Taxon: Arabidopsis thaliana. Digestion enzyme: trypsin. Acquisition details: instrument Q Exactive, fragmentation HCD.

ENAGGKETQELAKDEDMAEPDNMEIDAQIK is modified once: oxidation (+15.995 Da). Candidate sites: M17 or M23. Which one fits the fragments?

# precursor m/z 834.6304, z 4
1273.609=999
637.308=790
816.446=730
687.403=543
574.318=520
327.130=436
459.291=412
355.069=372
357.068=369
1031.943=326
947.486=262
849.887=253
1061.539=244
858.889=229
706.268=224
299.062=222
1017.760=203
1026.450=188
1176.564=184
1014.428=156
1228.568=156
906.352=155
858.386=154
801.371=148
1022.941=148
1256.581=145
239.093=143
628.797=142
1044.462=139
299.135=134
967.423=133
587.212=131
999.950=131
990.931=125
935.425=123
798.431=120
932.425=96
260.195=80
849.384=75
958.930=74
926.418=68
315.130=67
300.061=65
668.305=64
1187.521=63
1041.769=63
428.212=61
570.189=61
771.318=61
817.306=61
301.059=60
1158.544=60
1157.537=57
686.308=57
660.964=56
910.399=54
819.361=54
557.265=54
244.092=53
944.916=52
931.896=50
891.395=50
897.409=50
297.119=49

M17 fits y11 2+ at 637.308, b19 2+ at 1031.943 and y11 at 1273.609; the alternative, M23, fails to. The modification is on M17: ENAGGKETQELAKDEDM[Oxidation]AEPDNMEIDAQIK.

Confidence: confident, 99%
Annotated peaks: y11 1273.609, y11 2+ 637.308, y7 816.446, y6 687.403, y5 574.318, internal-PDN 327.130, y4 459.291, b19 2+ 1031.943, y8 947.486, y9 1061.539, b16 2+ iso1 858.889, b10-H2O 1026.450, y10 1176.564, b12 1228.568, b16 2+ 858.386, b19-H2O 2+ 1022.941, y11-NH3 1256.581, y11-NH3 2+ 628.797, b10 1044.462, b18 2+ 967.423, internal-PDNME 587.212, y7-H2O 798.431, y2 260.195, b16-H2O 2+ 849.384, b3 315.130, b7-H2O 668.305, internal-IDAQ 428.212, y10-H2O 1158.544, b11 1157.537, b7 686.308, b6 557.265, b2 244.092, b17 2+ 931.896, b9-H2O 897.409, b3-H2O 297.119